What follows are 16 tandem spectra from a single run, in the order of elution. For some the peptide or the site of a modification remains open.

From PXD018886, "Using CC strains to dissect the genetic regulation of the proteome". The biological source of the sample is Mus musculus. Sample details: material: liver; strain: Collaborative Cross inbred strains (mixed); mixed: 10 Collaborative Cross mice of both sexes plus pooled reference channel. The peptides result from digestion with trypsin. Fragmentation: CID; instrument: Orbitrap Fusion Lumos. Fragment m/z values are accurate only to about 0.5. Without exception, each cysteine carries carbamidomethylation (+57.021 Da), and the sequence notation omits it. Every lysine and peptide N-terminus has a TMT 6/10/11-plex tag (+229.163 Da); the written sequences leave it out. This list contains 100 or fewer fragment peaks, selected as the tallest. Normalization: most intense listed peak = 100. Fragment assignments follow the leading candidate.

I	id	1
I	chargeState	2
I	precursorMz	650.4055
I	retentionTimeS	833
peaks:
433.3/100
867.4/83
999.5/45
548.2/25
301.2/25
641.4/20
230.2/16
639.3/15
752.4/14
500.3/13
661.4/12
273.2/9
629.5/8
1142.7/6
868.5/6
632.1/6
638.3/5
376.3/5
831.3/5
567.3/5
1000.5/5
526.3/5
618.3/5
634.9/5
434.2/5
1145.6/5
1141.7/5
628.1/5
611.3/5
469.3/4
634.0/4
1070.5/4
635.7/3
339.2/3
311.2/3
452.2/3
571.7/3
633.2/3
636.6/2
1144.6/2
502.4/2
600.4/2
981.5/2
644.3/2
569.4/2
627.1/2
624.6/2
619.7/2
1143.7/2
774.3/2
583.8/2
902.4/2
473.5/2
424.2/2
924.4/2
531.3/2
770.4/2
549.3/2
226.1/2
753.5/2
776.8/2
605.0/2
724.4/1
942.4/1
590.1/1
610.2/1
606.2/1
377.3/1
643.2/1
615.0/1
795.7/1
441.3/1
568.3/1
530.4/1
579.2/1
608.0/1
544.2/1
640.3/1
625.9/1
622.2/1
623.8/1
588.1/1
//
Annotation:
y(1)	376.3
y(2)	433.3
y(3)	548.2
y(4)	661.4
y(8)	999.5
y(8)++	500.3
b(1)	301.2
b(3)	469.3
b(4)	526.3
b(5)	639.3
b(6)	752.4
b(7)	867.4
y(4)-NH3	644.3
a(1)	273.2
p-H2O++	641.4
y(1) M+1	377.3
y(2) M+1	434.2
y(3) M+1	549.3
b(5) M+1	640.3
b(6) M+1	753.5
b(7) M+1	868.5
y(8) M+1	1000.5
First choice: APAGILN[Deamidated]GK (confident)

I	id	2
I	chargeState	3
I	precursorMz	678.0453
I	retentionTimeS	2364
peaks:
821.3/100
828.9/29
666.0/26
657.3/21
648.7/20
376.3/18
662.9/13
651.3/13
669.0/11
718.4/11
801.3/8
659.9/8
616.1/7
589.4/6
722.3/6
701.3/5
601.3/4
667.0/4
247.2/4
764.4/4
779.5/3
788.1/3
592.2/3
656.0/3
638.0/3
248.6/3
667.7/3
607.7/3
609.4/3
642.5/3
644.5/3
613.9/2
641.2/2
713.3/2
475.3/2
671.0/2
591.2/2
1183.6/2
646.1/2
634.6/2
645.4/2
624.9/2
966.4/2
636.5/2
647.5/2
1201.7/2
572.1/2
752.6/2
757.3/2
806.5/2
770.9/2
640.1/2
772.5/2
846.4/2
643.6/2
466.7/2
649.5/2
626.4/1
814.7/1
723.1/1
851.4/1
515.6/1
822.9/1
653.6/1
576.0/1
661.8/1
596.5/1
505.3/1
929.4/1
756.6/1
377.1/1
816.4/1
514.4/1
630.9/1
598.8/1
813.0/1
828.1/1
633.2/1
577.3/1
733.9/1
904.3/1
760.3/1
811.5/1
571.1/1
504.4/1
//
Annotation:
y(1)	376.3
y(2)	475.3
y(3)	589.4
y(4)	718.4
b(5)	801.3
b(9)++	601.3
b(12)++	779.5
b(13)++	828.9
y(4)-NH3	701.3
b(9)-H2O	1183.6
b(10)-H2O++	648.7
y(1) M+1	377.1
First choice: TLEVEPSDTIENVK (fairly confident)

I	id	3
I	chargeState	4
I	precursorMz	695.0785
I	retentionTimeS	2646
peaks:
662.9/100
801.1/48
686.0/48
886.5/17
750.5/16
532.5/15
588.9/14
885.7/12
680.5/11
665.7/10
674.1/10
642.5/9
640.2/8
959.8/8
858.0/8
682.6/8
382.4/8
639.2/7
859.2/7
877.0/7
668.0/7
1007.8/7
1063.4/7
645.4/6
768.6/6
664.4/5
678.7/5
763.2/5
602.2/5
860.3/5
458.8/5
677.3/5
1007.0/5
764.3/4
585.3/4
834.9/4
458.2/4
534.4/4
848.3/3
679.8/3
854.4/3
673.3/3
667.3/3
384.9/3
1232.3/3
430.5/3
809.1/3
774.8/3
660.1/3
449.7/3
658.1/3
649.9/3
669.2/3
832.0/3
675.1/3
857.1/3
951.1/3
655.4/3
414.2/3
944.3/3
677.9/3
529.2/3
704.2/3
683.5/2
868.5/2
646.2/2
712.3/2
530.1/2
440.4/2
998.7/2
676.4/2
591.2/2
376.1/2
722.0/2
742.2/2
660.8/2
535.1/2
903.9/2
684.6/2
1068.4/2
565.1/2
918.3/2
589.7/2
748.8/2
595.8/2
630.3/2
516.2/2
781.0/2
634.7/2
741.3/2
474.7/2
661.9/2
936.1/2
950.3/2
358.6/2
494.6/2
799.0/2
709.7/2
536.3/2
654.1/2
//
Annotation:
y(7)	763.2
y(13)++	686.0
y(14)++	750.5
y(15)++	801.1
y(17)++	885.7
y(18)++	959.8
y(18)+++	640.2
b(3)	529.2
b(4)	642.5
b(8)	1063.4
b(9)++	588.9
First choice: GELLGCFGLTEPNHGSDPGGM[Oxidation]ETR at M+1 (leaning) / GELLGCFGLTEPNHGSDP[Oxidation]GGMETR at M+1 (doubtful)
The peaks do not settle the modification site.

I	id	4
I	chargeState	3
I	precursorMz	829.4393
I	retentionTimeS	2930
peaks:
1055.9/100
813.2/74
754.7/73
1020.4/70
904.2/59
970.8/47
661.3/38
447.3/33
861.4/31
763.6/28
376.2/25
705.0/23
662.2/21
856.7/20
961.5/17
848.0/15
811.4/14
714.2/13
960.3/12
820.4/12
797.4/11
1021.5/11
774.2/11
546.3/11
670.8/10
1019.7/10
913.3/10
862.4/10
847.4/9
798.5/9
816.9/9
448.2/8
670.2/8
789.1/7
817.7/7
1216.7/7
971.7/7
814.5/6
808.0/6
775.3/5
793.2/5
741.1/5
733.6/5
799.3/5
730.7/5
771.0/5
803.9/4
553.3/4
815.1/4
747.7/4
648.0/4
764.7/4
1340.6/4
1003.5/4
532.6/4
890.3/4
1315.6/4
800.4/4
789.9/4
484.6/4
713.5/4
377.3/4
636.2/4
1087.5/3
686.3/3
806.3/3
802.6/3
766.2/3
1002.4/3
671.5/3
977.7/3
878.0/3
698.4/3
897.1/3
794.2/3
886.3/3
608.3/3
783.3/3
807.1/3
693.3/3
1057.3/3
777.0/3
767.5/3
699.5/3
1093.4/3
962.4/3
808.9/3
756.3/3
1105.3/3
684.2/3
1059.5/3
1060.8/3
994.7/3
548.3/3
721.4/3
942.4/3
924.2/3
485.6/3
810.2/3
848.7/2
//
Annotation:
y(1)	376.2
y(2)	447.3
y(3)	546.3
y(4)	661.3
y(5)	774.2
y(6)	861.4
y(7)	960.3
y(8)	1059.5
b(3)	553.3
b(10)++	714.2
b(11)++	763.6
b(12)++	813.2
b(13)++	856.7
b(14)++	913.3
b(15)++	970.8
b(16)++	1020.4
b(17)++	1055.9
b(5)-H2O	820.4
b(10)-H2O++	705.0
b(13)-H2O++	847.4
b(15)-H2O++	961.5
y(1) M+1	377.3
y(2) M+1	448.2
y(4) M+1	662.2
y(5) M+1	775.3
y(6) M+1	862.4
First choice: AHDWVEEDQSVVSIDVAK at M+1 (leaning) / AHDWVEEDQ[Deamidated]SVVSIDVAK (doubtful)
Deamidation and a 13C precursor both add about 1 Da.

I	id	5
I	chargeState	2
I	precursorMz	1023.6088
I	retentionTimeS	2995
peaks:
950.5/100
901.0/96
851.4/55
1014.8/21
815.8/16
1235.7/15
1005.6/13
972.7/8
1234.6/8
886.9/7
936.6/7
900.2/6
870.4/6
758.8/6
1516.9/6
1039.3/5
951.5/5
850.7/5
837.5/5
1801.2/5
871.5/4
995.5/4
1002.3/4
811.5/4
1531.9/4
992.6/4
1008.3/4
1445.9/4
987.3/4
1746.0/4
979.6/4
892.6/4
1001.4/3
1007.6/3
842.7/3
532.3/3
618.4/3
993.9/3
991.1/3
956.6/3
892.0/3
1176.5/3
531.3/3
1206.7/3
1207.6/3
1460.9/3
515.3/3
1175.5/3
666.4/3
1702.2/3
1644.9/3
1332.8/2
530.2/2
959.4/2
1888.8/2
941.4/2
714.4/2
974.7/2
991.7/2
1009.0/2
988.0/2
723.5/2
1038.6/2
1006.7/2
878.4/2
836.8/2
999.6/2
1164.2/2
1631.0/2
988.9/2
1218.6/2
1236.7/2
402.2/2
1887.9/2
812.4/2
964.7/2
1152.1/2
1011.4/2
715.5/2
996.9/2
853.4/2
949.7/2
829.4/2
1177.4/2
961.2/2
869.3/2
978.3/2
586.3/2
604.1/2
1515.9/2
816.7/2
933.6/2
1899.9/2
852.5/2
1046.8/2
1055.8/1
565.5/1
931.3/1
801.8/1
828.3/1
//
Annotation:
y(5)	530.2
y(7)	714.4
y(8)	811.5
y(10)	1007.6
y(13)++	666.4
y(14)	1460.9
y(15)	1531.9
y(16)	1644.9
y(17)	1746.0
b(3)	515.3
b(10)	1235.7
b(11)	1332.8
b(12)	1445.9
b(13)	1516.9
b(14)	1631.0
b(14)++	815.8
b(15)	1702.2
b(15)++	851.4
b(16)	1801.2
b(16)++	901.0
b(10)-NH3	1218.6
b(7)-H2O or b(17)++	950.5
p-H2O++	1014.8
y(8) M+1	812.4
b(10) M+1	1236.7
First choice: ATLAQ[Deamidated]RPAPVPLANAVVQ (fairly confident)

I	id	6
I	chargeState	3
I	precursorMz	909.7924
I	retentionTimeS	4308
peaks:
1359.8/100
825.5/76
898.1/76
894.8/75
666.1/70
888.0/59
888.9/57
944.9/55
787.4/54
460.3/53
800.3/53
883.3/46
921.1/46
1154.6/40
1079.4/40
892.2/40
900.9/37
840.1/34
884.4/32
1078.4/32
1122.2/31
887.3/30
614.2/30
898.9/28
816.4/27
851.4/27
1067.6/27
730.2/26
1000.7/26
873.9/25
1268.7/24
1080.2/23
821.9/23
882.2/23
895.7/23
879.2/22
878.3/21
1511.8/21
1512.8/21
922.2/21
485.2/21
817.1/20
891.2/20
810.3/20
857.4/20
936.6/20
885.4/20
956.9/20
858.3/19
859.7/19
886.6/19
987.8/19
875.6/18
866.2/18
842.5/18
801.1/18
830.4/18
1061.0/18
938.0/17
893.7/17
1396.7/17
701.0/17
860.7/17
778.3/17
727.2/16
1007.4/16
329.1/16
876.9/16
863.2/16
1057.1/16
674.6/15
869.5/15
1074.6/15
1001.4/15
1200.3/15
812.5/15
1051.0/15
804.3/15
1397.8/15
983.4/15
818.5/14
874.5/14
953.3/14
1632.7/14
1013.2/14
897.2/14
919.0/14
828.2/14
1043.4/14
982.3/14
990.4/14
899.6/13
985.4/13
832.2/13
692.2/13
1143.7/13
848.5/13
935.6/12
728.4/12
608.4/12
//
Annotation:
y(3)	485.2
y(4)	614.2
y(5)	727.2
y(6)	840.1
y(7)	953.3
y(8)	1067.6
y(9)	1154.6
y(13)++	825.5
y(20)++	1200.3
y(20)+++	800.3
b(1)	329.1
b(7)	1007.4
b(8)	1078.4
b(9)++	608.4
b(10)++	666.1
b(11)++	730.2
b(12)++	787.4
b(14)++	888.0
b(15)++	944.9
b(18)++	1122.2
b(7)-NH3	990.4
b(13)-H2O++	821.9
b(12)-H2O++ or a(5)	778.3
First choice: VVTNYNSAHDQ[Deamidated]NSNLLIEYFR (tentative) / VVTNYN[Deamidated]SAHDQNSNLLIEYFR (doubtful) / VVTN[Deamidated]YNSAHDQNSNLLIEYFR (doubtful) / VVTNYNSAHDQN[Deamidated]SNLLIEYFR (doubtful)
The peaks do not settle the modification site.

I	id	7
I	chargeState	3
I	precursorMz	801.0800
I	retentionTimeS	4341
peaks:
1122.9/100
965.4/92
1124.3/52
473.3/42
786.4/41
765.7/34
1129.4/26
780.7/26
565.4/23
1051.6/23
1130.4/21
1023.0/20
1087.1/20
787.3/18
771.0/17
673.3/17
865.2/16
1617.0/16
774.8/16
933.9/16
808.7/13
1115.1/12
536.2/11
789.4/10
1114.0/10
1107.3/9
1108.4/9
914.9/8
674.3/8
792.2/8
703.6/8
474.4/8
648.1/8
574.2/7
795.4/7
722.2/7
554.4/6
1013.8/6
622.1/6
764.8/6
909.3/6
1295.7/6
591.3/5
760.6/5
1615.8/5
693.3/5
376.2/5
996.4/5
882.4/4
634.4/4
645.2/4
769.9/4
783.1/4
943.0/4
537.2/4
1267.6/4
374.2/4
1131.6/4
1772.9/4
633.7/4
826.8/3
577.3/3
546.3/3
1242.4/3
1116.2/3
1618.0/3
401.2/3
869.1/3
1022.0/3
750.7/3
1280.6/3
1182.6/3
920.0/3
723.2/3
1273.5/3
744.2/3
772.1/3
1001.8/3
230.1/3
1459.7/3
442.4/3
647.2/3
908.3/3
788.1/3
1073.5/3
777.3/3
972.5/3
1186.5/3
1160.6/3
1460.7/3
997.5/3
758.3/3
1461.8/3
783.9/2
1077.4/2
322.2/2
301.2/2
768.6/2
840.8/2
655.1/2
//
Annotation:
y(1)	376.2
y(2)	536.2
y(7)	1129.4
y(7)++	565.4
y(11)	1615.8
y(11)++	808.7
y(12)++	865.2
y(13)++	914.9
y(14)++	965.4
y(15)++	1023.0
b(1)	301.2
b(3)	473.3
b(4)	574.2
b(5)	673.3
b(6)	786.4
b(15)++	933.9
a(4)	546.3
b(3) M+1	474.4
y(2) M+1	537.2
b(5) M+1	674.3
b(6) M+1	787.3
y(7) M+1	1130.4
First choice: AGDTVIPLYIPQCGECK, carrying a sodium ion in place of a proton (+21.982 Da) at an undetermined site (fairly confident)

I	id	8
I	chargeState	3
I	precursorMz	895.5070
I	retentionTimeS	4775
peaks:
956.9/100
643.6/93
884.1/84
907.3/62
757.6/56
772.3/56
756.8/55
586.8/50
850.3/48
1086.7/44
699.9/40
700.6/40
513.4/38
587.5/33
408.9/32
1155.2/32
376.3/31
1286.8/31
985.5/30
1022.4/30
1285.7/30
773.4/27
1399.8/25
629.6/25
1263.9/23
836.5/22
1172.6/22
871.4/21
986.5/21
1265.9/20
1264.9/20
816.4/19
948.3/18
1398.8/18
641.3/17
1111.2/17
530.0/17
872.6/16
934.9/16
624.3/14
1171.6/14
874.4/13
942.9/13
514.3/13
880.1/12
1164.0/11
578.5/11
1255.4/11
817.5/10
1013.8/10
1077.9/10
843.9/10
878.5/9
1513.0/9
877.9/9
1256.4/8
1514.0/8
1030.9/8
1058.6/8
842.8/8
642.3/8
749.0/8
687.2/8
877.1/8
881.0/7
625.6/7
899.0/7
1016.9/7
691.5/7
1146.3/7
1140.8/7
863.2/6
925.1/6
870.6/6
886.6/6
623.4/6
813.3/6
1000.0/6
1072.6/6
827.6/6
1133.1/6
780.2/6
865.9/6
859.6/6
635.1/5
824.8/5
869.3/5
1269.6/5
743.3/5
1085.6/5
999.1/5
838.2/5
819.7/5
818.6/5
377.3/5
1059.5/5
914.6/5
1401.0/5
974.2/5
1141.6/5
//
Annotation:
y(1)	376.3
y(2)	513.4
y(3)	641.3
y(4)	772.3
y(5)	871.4
y(6)	985.5
y(7)	1171.6
y(8)	1286.8
y(9)	1399.8
y(9)++	700.6
y(10)	1513.0
y(10)++	756.8
y(12)++	878.5
y(13)++	934.9
b(1)	587.5
b(3)	816.4
b(3)++	408.9
b(5)	1058.6
b(5)++	530.0
b(6)	1172.6
b(7)	1285.7
b(8)	1398.8
b(8)++	699.9
b(9)++	757.6
b(10)++	850.3
b(11)++	907.3
b(12)++	956.9
b(13)++	1022.4
b(14)++	1086.7
b(15)++	1155.2
y(3)-H2O	623.4
y(3)-NH3	624.3
y(8)-NH3	1269.6
b(6)++ or y(7)++	586.8
b(7)++ or y(8)++	643.6
y(1) M+1	377.3
y(2) M+1	514.3
y(3) M+1	642.3
y(4) M+1	773.4
b(3) M+1	817.5
y(6) M+1	986.5
b(5) M+1	1059.5
First choice: KNDIENILN[Deamidated]WNVMQHK (leaning) / KNDIEN[Deamidated]ILNWNVMQHK (doubtful)

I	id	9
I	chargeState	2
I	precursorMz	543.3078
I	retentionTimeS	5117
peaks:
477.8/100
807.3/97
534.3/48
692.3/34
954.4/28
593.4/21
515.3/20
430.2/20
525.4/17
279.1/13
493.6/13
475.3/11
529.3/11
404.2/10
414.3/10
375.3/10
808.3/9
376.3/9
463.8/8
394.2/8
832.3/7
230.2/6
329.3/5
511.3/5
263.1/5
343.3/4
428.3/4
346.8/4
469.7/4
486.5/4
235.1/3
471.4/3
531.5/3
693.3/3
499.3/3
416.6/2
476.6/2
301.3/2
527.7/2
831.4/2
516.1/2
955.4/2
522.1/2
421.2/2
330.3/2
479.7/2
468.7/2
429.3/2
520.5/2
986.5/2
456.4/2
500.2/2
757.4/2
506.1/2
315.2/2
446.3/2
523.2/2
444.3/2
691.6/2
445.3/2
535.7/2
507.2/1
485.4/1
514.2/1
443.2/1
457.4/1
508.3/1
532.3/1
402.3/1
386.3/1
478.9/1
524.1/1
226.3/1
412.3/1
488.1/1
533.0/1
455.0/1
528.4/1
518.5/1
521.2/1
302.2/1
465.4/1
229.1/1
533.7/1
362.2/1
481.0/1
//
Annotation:
y(2)	279.1
y(3)	394.2
b(1)	329.3
b(2)	430.2
b(3)	593.4
b(4)	692.3
b(5)	807.3
b(6)	954.4
y(4)-H2O	475.3
a(1)	301.3
p-H2O++	534.3
b(4) M+1	693.3
b(5) M+1	808.3
b(6) M+1	955.4
First choice: VTYVDFL (confident)

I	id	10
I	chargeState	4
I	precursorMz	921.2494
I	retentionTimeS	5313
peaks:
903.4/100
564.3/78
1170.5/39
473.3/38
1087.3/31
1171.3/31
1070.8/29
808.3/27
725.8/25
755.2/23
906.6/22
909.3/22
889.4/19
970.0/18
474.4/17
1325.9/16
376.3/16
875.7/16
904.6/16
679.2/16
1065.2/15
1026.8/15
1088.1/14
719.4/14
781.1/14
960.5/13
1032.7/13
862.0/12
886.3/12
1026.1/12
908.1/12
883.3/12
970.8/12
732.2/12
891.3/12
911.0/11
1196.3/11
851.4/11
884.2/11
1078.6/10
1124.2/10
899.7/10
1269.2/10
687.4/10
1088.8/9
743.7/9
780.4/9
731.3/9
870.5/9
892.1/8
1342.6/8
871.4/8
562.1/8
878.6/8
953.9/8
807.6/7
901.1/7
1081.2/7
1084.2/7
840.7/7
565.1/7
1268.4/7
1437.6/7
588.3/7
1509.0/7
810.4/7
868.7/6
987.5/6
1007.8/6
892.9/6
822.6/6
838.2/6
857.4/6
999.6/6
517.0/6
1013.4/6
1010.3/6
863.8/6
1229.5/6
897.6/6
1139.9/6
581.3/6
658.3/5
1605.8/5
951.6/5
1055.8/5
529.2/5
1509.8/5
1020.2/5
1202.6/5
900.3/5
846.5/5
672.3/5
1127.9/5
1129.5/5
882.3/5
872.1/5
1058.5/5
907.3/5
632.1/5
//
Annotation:
y(1)	376.3
y(2)	473.3
y(3)	588.3
y(4)	687.4
y(11)	1342.6
y(15)++	1010.3
y(17)++	1087.3
y(19)++	1196.3
b(5)	731.3
b(8)	1032.7
b(11)	1437.6
b(13)	1605.8
b(18)++	1170.5
b(20)++	1268.4
y(2) M+1	474.4
First choice: YPAAVSTLEEM[Oxidation]APGTAFKPVIGDSSVDPK at M+1 (confident)

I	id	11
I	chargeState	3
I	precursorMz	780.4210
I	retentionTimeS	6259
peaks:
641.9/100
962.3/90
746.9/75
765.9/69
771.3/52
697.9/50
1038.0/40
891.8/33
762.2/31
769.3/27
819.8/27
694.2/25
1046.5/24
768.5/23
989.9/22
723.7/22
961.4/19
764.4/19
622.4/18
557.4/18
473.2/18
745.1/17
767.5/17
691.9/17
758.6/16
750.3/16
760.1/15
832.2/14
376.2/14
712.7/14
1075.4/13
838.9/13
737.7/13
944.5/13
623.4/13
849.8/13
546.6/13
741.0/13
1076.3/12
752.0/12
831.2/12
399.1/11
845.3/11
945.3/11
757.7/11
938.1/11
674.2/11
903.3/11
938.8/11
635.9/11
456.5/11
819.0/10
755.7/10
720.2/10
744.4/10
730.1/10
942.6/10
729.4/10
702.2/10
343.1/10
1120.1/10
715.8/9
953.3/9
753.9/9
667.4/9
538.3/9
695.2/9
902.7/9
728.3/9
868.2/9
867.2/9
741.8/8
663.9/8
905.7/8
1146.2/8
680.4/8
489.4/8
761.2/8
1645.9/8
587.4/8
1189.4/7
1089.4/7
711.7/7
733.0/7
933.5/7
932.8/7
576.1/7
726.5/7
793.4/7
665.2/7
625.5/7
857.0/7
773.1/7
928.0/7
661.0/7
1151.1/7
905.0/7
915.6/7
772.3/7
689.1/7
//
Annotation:
y(3)	343.1
y(4)	456.5
y(5)	557.4
y(6)	694.2
y(7)	793.4
y(10)++	576.1
y(12)++	697.9
b(6)	944.5
b(7)	1075.4
b(13)++	891.8
y(12)-H2O++	689.1
y(6) M+1	695.2
First choice: TQEWGLMILDEVHTIPAR at M+1 (confident)

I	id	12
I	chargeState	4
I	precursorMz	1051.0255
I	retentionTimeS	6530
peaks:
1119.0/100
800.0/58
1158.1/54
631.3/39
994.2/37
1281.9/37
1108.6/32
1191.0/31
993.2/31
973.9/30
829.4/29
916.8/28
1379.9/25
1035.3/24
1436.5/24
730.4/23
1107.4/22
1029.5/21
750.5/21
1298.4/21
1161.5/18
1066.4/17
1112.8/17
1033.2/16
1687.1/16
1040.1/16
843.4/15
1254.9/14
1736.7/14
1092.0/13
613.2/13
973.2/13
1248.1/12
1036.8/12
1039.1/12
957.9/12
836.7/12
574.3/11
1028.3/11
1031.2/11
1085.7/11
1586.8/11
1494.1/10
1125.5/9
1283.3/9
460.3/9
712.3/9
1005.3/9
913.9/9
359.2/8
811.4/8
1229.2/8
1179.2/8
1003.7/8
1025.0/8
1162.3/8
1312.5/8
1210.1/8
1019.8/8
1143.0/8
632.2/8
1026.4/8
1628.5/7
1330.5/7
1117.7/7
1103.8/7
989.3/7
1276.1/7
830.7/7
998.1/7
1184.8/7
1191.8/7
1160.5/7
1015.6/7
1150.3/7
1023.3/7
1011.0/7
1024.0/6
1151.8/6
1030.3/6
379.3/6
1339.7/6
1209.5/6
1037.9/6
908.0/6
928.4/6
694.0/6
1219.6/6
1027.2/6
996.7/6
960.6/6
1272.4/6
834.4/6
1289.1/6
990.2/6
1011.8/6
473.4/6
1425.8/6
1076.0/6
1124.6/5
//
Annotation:
y(3)	359.2
y(4)	460.3
y(6)	574.3
y(7)	631.3
y(8)	730.4
y(9)	829.4
y(10)	928.4
y(11)	1029.5
y(14)	1330.5
y(20)++	1005.3
b(3)++	379.3
b(9)++	694.0
b(10)++	750.5
b(11)++	800.0
b(12)++	843.4
b(13)++	916.8
b(14)++	973.9
b(17)++	1161.5
b(19)++	1254.9
b(20)++	1298.4
b(21)++	1379.9
b(23)++	1494.1
b(25)++	1586.8
b(27)++	1687.1
b(28)++	1736.7
y(7)-H2O	613.2
y(8)-H2O	712.3
y(9)-H2O	811.4
y(15)-H2O	1425.8
b(22)++ or y(28)++	1436.5
y(7) M+1	632.2
y(11) M+1	1030.3
First choice: LGKPEDCAGIVSFLCSEDASYIN[Deamidated]GETVVVGGGTPSR (fairly confident)

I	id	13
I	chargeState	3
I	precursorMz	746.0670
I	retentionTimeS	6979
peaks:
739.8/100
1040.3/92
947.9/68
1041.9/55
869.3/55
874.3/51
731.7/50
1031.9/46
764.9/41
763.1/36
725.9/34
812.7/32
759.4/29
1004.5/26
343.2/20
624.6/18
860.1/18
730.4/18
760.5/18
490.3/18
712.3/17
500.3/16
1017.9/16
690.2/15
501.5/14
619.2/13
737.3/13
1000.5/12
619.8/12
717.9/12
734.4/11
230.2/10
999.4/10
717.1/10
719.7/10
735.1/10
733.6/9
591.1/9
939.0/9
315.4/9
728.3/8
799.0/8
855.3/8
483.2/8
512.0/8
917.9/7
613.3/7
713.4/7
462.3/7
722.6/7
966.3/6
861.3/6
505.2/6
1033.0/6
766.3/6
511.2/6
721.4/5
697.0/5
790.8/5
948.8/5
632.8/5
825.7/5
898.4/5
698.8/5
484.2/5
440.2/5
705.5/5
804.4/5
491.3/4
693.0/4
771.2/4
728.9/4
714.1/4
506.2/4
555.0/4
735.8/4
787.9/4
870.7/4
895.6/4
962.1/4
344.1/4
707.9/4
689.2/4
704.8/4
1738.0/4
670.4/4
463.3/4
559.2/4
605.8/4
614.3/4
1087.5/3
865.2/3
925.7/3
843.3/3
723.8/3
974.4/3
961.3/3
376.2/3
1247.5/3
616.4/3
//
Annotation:
y(5)	613.3
y(6)	712.3
y(8)	898.4
y(9)	999.4
y(13)++	739.8
y(16)++	874.3
y(17)++	947.9
b(1)	343.2
b(2)	490.3
b(5)	759.4
b(9)++	619.2
b(12)++	763.1
b(13)++	812.7
b(14)++	869.3
b(17)++	1031.9
y(4)-NH3	483.2
y(13)-H2O++	730.4
b(14)-H2O++	860.1
a(1)	315.4
a(2)	462.3
a(4)	616.4
y(4) or y(9)++	500.3
y(17)-NH3++ or y(17)-H2O++	939.0
b(2) M+1	491.3
y(5) M+1	614.3
y(6) M+1	713.4
b(5) M+1	760.5
First choice: IFPGDTILETGEVIPPMR with a sodium ion in place of a proton (+21.982 Da); the site is not settled (fairly confident)

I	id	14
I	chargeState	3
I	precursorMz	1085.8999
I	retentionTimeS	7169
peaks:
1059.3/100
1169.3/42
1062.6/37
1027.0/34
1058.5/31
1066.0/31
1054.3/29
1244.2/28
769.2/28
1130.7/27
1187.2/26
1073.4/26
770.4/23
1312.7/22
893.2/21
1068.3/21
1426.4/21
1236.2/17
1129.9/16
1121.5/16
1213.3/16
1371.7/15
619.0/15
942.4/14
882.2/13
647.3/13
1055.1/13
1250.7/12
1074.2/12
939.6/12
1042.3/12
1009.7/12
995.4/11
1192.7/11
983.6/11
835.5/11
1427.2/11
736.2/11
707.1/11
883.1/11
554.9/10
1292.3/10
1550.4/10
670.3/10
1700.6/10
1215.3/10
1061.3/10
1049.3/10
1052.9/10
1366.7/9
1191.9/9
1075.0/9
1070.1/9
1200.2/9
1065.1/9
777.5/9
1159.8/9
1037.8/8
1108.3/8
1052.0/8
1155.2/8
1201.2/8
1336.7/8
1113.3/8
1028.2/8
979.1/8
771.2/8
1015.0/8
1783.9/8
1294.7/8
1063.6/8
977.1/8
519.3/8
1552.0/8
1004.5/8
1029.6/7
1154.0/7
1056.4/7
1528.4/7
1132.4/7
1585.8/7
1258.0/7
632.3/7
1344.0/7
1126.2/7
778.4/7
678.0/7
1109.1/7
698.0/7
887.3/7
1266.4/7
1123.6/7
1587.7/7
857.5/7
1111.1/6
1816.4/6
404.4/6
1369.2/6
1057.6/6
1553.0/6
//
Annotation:
y(4)	519.3
y(5)	632.3
y(6)	769.2
y(7)	882.2
y(8)	995.4
y(11)	1371.7
y(13)	1585.8
y(14)	1700.6
y(17)++	1009.7
y(18)++	1073.4
y(19)++	1130.7
y(22)++	1292.3
b(4)	670.3
b(8)	1108.3
b(8)++	554.9
b(10)++	647.3
b(12)++	777.5
b(14)	1783.9
b(15)++	942.4
b(18)++	1129.9
b(25)+++	1027.0
First choice: TLLIVSHDQGFLDDVCTDIIHLDTQR at M+2 (fairly confident)

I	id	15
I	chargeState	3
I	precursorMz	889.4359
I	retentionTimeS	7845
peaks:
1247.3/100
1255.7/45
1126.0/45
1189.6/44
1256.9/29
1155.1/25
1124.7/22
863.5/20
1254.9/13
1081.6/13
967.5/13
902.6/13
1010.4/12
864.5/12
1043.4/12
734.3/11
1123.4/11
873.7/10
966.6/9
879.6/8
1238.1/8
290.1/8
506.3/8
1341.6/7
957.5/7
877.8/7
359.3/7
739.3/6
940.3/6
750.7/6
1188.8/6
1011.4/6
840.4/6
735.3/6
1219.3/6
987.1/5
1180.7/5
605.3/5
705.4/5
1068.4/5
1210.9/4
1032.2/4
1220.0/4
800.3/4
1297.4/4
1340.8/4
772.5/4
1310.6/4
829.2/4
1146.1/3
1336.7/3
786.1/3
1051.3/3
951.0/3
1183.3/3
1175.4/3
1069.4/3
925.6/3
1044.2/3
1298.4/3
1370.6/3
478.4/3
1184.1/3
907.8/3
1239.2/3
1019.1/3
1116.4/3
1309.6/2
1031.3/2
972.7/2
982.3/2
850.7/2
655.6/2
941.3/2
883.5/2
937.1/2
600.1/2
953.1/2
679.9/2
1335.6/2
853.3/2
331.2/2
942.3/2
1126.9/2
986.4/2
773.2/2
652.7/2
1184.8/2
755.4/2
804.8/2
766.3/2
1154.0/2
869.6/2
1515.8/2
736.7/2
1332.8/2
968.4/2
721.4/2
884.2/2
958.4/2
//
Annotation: nothing assigned
First choice: no reliable match

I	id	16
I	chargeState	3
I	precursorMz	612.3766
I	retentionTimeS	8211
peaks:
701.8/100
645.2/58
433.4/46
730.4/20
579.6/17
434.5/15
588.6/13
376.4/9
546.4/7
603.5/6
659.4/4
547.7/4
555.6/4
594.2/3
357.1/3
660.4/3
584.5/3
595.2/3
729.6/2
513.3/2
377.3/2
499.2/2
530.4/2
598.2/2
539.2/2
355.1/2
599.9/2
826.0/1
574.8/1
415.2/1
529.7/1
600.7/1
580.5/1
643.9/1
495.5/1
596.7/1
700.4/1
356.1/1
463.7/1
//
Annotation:
y(1)	376.4
y(2)	433.4
y(3)	546.4
b(9)++	588.6
b(10)++	645.2
b(11)++	701.8
b(12)++	730.4
b(9)-H2O++	579.6
y(1) M+1	377.3
y(2) M+1	434.5
First choice: VGLDVFESVLLGK at M+1 (fairly confident)